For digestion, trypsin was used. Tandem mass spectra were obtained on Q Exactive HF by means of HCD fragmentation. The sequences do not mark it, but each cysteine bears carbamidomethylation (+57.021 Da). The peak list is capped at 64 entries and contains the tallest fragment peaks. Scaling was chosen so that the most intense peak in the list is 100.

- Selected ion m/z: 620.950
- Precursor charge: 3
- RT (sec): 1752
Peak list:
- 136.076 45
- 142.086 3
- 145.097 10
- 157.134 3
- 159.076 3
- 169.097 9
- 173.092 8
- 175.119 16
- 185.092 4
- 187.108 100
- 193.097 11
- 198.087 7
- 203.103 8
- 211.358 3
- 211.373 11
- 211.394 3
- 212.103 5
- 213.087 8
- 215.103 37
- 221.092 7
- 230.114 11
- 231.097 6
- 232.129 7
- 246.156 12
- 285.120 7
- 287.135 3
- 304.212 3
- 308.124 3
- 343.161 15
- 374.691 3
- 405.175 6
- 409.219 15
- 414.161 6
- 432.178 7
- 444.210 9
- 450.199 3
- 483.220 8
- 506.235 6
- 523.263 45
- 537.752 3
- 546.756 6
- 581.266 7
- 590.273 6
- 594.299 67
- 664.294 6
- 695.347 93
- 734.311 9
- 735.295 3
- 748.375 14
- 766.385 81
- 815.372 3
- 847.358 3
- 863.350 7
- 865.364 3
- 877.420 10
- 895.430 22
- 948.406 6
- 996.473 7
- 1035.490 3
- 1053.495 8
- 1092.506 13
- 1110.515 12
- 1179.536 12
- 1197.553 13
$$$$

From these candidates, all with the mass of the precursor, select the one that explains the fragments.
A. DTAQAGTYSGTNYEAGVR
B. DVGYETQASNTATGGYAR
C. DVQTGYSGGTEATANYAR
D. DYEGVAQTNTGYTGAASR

Answer: C
Matched b and y ions stand at 2 for A, 6 for B, 17 for C and 1 for D.

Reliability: 0.99
Fragment ions: 187.11 a2 | 695.35 y6 | 766.39 y7 | 594.30 y5 | 136.08 immonium Y | 523.26 y4 | 215.10 b2 | 895.43 y8 | 175.12 y1 | 343.16 b3 | 409.22 y3 | 748.38 y7-H2O | 1092.51 y11-H2O | 1197.55 y12 | 246.16 y2 | 1110.52 y11 | 1179.54 y12-H2O | 230.11 int. QT | 193.10 int. GY-CO | 877.42 y8-H2O | 145.10 int. AT-CO | 444.21 b4 | 213.09 int. TE-H2O | 1053.50 y10 | 483.22 b5-H2O | 173.09 int. AT | 203.10 int. TE-CO | 996.47 y9 | 221.09 int. GY | 664.29 b6 | 590.27 y12-H2O²⁺ | 506.24 y4-NH3 | 948.41 b10-H2O | 546.76 y11-H2O²⁺ | 231.10 int. TE | 212.10 int. QT-H2O | 450.20 int. QTGY | 1035.49 y10-H2O | 865.36 b9 | 159.08 int. TG | 287.14 int. QTG | 374.69 y7-H2O²⁺ | 308.12 int. GYS | 847.36 b9-H2O